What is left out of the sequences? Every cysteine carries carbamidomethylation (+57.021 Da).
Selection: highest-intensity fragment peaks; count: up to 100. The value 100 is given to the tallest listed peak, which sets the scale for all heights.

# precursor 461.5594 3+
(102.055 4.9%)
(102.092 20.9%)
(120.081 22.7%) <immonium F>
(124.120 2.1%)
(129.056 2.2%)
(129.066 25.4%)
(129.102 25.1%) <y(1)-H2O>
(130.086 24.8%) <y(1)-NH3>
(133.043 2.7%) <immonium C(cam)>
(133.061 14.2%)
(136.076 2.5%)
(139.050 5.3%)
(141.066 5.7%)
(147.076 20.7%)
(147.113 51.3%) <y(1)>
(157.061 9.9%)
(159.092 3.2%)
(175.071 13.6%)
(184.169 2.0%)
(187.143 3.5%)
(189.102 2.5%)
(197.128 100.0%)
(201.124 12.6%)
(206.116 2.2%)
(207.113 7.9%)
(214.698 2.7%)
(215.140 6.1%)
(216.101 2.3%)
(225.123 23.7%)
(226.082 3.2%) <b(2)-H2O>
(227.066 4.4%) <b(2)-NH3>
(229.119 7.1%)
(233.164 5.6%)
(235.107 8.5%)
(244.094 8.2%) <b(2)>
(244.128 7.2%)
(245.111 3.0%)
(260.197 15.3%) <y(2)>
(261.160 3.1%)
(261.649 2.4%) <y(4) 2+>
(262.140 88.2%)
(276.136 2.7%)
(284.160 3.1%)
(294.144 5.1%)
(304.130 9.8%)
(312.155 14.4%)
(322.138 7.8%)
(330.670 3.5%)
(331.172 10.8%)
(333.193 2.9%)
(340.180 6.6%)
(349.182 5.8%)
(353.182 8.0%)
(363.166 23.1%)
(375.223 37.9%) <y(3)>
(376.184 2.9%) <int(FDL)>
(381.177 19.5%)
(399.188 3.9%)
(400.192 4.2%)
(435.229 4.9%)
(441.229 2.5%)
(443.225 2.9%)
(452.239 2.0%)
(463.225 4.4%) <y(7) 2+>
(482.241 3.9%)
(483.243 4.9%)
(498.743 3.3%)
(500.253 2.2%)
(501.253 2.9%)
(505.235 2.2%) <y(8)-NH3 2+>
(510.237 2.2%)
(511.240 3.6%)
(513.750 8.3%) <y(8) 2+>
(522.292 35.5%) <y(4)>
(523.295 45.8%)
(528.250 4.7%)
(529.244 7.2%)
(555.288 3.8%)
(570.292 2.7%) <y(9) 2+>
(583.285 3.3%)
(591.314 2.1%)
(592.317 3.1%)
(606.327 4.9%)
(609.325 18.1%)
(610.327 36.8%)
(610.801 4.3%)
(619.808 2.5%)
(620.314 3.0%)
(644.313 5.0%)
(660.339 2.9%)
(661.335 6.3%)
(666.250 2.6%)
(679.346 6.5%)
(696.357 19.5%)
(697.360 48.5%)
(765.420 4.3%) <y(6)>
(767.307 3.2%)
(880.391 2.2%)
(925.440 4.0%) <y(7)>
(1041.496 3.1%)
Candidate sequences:
- DQLTCN(+0.98)KFDLK: 95%
Modifications: deamidation on N6; Share of listed intensity explained: 24%; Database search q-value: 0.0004; Protein's organism: Homo sapiens; Residues the ladder does not order: D1-Q2, N6-K7

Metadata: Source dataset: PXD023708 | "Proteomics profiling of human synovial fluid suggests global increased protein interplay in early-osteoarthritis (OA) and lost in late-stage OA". Sample species: Homo sapiens. Recorded for this sample: material: synovial fluid; clinical group: knee osteoarthritis. The peptides come from proteins digested with trypsin. Spectra were acquired by HCD fragmentation; the instrument was Q Exactive HF-X.